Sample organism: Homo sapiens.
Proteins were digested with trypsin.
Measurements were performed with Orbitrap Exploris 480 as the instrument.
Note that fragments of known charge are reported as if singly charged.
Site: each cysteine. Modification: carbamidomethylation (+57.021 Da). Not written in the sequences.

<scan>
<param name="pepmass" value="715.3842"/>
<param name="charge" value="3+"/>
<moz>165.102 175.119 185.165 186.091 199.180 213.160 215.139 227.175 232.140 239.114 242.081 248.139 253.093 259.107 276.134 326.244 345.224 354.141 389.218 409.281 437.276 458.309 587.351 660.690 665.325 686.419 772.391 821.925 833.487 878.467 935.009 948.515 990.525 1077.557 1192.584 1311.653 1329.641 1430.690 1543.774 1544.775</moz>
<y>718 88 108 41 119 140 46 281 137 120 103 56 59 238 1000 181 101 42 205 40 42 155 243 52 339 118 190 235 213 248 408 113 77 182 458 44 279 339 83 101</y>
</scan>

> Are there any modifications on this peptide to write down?
Nope.

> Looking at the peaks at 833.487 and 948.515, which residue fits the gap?
The observed gap, 115.028, agrees with the residue mass of aspartate (D), 115.027.

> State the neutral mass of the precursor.
2143.131 Da, found by subtracting 1.00728 from the m/z and multiplying the difference by 3.

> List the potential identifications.
FQLLVITHDEDFVELLGR
Conf.: 0.99

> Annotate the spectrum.
y(1) 175.12
y(2) 232.14
y(3) 345.22
y(4) 458.31
y(5) 587.35
y(6) 686.42
y(7) 833.49
y(8) 948.52
y(9) 1077.56
y(10) 1192.58
y(11) 1329.64
y(11) 2+ 665.33
y(12) 1430.69
y(13) 1543.77
y(13) 2+ 772.39
y(14) 2+ 821.93
y(15) 2+ 878.47
y(16) 2+ 935.01
b(2) 276.13
b(3) 389.22
b(11) 1311.65
y(17)-NH3 2+ 990.53
b(2)-NH3 259.11
a(2) 248.14
int. LV-CO 185.17
int. LL-CO 199.18
int. LV 213.16
int. IT 215.14
int. LL 227.18
int. TH 239.11
int. HD 253.09
int. LLV 326.24
int. THD 354.14
y(13) isotope 1544.78